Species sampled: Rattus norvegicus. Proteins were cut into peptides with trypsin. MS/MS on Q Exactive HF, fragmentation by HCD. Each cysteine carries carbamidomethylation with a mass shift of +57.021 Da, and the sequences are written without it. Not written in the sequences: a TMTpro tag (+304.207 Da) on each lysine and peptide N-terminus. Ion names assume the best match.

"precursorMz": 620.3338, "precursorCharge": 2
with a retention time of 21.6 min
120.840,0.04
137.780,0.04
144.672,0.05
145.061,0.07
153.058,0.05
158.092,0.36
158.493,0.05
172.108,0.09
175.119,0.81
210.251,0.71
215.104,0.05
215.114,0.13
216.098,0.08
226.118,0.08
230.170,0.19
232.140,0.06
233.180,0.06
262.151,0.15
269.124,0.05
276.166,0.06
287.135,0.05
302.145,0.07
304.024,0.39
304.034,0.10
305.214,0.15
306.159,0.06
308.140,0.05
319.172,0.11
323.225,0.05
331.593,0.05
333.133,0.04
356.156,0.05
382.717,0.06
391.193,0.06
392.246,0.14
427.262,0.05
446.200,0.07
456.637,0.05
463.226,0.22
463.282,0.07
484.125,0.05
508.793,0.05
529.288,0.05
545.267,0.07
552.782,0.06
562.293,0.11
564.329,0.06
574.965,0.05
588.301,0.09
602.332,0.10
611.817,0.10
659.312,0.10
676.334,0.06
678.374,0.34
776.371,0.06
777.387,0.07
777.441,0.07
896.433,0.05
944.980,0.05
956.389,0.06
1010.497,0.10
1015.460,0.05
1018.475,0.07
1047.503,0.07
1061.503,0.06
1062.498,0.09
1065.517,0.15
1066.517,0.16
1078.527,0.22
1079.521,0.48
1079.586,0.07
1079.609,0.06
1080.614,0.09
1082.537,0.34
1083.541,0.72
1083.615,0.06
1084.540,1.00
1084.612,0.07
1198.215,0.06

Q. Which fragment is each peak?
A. [(158.092, "y1-NH3"), (175.119, "y1"), (215.114, "y2-NH3"), (232.140, "y2"), (269.124, "int ATN-H2O"), (287.135, "int ATN"), (302.145, "y3-NH3"), (305.214, "intact tag"), (319.172, "y3"), (392.246, "b1"), (446.200, "y5-NH3"), (463.226, "y5"), (463.282, "b2"), (545.267, "y6-NH3"), (562.293, "y6"), (564.329, "b3"), (611.817, "p-NH3²⁺"), (659.312, "y7-NH3"), (676.334, "y7"), (678.374, "b4"), (777.387, "y8"), (777.441, "b5")]

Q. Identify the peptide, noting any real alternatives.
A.
  SATNVGSSGR - 0.99

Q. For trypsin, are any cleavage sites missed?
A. No site was missed.

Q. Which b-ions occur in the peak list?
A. b1, b2, b3, b4 and b5.

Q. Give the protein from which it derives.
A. Protein transport protein Sec61 subunit beta (Sec61b, F7F271), residues 7 to 16.